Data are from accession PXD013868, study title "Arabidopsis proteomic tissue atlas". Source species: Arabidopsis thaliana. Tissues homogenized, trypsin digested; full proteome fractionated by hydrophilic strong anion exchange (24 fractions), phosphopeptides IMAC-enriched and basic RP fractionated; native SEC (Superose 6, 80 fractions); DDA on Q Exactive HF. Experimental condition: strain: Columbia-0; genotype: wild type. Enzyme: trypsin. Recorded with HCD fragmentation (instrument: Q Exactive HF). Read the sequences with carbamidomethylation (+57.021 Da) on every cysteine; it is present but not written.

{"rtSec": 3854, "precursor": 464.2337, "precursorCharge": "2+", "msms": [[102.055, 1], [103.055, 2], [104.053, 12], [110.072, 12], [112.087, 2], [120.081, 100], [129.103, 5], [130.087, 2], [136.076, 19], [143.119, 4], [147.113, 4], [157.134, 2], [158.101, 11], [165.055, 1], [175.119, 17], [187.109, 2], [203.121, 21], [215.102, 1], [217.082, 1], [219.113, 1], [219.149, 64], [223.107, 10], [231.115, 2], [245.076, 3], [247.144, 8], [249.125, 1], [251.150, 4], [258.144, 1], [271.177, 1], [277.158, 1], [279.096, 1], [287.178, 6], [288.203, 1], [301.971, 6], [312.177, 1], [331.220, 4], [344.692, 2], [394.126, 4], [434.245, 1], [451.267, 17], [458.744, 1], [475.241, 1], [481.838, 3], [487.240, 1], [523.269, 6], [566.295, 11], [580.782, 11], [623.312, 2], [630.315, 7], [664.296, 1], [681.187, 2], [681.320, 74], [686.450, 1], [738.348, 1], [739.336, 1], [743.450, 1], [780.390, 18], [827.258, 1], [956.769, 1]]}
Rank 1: FVDDYLR
Estimated probability: 0.99
Other contenders: nothing close
Chemical formula: C43H62N10O13
Calculated mass: 926.4498 Da
Bond coverage: 6 of 6
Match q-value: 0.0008
Residues whose order the peaks leave open: none
Matched peaks:
m/z 112.09: R-17 immonium
m/z 120.08: F immonium
m/z 136.08: Y immonium
m/z 175.12: y1
m/z 187.11: VD-28 internal
m/z 215.10: VD internal
m/z 219.15: a2
m/z 247.14: b2
m/z 271.18: y2-17
m/z 279.10: DY internal
m/z 288.20: y2
m/z 394.13: DDY internal
m/z 451.27: y3
m/z 566.30: y4
m/z 664.30: y5-17
m/z 681.32: y5
m/z 780.39: y6